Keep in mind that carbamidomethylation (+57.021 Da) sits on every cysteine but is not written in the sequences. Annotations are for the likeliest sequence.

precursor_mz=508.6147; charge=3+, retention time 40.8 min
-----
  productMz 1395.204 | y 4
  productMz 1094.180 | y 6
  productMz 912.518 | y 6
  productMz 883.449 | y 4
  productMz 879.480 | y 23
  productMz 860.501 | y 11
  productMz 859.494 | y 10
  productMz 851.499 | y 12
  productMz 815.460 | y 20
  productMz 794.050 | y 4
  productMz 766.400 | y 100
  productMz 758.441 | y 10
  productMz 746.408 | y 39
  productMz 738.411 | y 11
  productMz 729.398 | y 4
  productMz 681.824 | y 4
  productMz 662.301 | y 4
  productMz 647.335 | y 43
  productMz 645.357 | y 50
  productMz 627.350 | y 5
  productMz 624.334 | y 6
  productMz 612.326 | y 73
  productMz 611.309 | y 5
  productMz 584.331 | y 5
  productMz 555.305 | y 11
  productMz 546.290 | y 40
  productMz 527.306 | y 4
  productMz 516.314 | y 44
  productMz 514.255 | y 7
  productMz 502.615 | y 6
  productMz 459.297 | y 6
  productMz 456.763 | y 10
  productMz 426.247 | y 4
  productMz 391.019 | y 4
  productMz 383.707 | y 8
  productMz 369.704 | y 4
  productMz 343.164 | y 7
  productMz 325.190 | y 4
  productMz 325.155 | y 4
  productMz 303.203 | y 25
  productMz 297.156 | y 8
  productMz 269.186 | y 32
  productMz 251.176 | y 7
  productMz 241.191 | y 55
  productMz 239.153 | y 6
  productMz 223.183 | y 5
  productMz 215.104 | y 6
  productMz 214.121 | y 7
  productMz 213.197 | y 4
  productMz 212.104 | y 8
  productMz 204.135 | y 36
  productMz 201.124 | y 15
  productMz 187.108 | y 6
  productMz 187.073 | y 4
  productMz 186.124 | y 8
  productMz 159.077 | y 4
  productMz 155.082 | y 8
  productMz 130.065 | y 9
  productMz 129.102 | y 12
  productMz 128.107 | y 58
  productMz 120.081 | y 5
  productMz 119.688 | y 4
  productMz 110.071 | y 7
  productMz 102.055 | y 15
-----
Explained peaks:
b7: 766.400
b5: 612.326
y7: 645.357
y6: 516.314
y2: 204.135
y3: 303.203
b8: 879.480
y9: 815.460
imm(E): 102.055
y1-H2O: 129.102
b4: 555.305
y8: 758.441
y10^2+: 456.763
int GPG: 212.104
int GP: 155.082
b7^2+: 383.707
y2-H2O: 186.124
int EGGV: 343.164
int GGV: 214.121
y10: 912.518
parent-H2O^3+: 502.615
y2-NH3: 187.108
y5: 459.297
y7-H2O: 627.350
a5: 584.331
a4: 527.306
int GPGL: 325.190
int EG-CO: 159.077
int EG: 187.073
Possible peptides:
1. (ac)-VRAWGPGLEGGVVGK (0.99)
PTMs: acetylation on the N-terminus; Chemical formula: C69H110N20O19; Calculated mass: 1522.8256 Da; Matched intensity: 54%; From protein: Filamin-A (FLNA, P21333); Observed mass: 1522.822 Da

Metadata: The material is from Homo sapiens. The proteins underwent trypsin digestion. Acquired with HCD fragmentation.